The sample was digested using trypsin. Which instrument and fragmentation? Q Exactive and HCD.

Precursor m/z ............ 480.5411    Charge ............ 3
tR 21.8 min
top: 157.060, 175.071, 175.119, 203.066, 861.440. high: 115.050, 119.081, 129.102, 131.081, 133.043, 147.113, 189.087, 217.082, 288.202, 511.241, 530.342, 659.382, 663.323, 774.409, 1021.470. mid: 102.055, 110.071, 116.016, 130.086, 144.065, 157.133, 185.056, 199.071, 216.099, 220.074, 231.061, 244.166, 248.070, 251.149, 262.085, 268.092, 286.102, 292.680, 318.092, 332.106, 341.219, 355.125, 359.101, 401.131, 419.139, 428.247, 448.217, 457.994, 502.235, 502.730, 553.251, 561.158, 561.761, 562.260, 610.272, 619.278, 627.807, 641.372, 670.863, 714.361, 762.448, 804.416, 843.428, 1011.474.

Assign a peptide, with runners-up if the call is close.
1. SDDTC[Carbamidomethyl]SDEK[GG]IR 99%

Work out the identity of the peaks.
102.055,immonium E
133.043,immonium C(cam)
175.071,a2
175.119,y1
185.056,b2-H2O
189.087,int. DT-CO
199.071,int. DT-H2O
203.066,b2
217.082,int. DT
220.074,int. C[Carbamidomethyl]S-CO
231.061,int. DD
248.070,int. C[Carbamidomethyl]S
262.085,int. TC[Carbamidomethyl]
288.202,y2
318.092,b3
332.106,int. DDT
401.131,b4-H2O
419.139,b4
502.235,y7-H2O++
502.730,y7-NH3++
511.241,y7++
530.342,y3
553.251,y8-NH3++
561.158,b5-H2O
561.761,y8++
562.260,y8++ 13C
610.272,y9-H2O++
619.278,y9++
641.372,y4-H2O
659.382,y4
774.409,y5
843.428,y6-H2O
861.440,y6
1021.470,y7

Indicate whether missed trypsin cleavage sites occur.
None present.

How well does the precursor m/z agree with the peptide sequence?
Compared with the calculated m/z (480.5404), the error amounts to +1.4 ppm.

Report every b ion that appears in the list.
b2, b3 and b4.